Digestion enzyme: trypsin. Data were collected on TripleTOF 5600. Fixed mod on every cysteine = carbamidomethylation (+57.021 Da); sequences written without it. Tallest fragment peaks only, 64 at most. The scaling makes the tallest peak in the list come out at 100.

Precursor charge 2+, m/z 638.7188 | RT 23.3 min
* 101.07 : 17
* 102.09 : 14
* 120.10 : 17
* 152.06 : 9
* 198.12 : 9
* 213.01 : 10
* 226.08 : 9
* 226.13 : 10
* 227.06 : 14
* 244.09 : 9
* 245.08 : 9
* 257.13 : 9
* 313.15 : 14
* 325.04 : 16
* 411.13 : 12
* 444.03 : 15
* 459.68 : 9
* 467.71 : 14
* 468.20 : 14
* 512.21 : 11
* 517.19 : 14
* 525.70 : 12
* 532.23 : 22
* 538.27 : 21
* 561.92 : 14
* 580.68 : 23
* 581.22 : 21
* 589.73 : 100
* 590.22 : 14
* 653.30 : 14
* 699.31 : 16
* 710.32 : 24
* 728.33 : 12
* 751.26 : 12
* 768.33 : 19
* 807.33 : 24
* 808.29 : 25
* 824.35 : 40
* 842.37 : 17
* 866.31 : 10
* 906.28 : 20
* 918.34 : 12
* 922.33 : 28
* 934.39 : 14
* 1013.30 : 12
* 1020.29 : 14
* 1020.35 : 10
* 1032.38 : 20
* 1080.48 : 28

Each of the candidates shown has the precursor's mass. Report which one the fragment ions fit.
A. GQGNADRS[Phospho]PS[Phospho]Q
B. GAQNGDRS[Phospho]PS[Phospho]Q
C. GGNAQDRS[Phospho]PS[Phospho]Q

Candidate B, GAQNGDRS[Phospho]PS[Phospho]Q. The b and y ions that match come to 3 for A, 5 for B and 3 for C.

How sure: confident
Matched peaks: a2 101.07 | b3 257.13 | y3-H3PO4 313.15 | y3 411.13 | y9-H3PO4 2+ 525.70 | p-H3PO4 2+ 589.73 | b7 699.31 | b8-H3PO4 768.33 | y7-H3PO4 808.29 | b8 866.31 | y7 906.28 | y8-H3PO4 922.33 | b10-H3PO4 1032.38